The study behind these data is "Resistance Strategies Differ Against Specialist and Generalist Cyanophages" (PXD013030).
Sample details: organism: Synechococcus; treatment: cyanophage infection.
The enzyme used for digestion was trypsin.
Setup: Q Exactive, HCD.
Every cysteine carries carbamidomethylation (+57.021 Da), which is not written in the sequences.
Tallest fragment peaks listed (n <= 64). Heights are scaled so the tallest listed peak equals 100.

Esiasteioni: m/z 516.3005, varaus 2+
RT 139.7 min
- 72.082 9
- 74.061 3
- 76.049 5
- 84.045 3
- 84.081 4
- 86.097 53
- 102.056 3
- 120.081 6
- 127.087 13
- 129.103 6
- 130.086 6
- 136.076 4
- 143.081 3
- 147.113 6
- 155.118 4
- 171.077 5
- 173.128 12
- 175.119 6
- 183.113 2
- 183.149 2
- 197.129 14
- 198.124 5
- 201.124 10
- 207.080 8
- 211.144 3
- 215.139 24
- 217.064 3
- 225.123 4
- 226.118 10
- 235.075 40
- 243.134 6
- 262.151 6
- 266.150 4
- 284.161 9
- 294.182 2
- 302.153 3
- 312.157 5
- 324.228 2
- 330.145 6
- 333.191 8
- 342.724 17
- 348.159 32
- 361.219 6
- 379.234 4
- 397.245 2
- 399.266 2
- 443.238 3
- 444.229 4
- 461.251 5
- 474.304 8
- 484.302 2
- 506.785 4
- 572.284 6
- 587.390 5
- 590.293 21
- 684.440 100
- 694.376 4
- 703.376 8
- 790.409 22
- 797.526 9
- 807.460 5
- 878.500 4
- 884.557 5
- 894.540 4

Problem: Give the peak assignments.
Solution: immonium V at 72.082 | immonium L/I at 86.097 | b2-CH4SO+ at 171.077 | internal SL-CO at 173.128 | y1+ at 175.119 | internal SL-H2O at 183.113 | internal LP-CO at 183.149 | internal SL at 201.124 | a2+ at 207.080 | internal LP at 211.144 | b2-H2O+ at 217.064 | b2+ at 235.075 | y2+ at 262.151 | b3-CH4SO+ at 284.161 | internal LPL at 324.228 | b3-H2O+ at 330.145 | y6++ at 342.724 | b3+ at 348.159 | y3+ at 361.219 | y7++ at 399.266 | y4+ at 474.304 | precursor-CH4SO++ at 484.302 | y5+ at 587.390 | y6+ at 684.440 | y7+ at 797.526 | y8+ at 884.557

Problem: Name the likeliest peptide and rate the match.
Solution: {"M[+15.9949]SLPLLVSR": "confident, 99%"}
Probable second peptide in the scan: ELSLEQWK (2+), giving y1+ at 147.113 | b2+ at 243.134 | y2+ at 333.191 | y3+ at 461.251 | y4+ at 590.293 | y5+ at 703.376 | y6+ at 790.409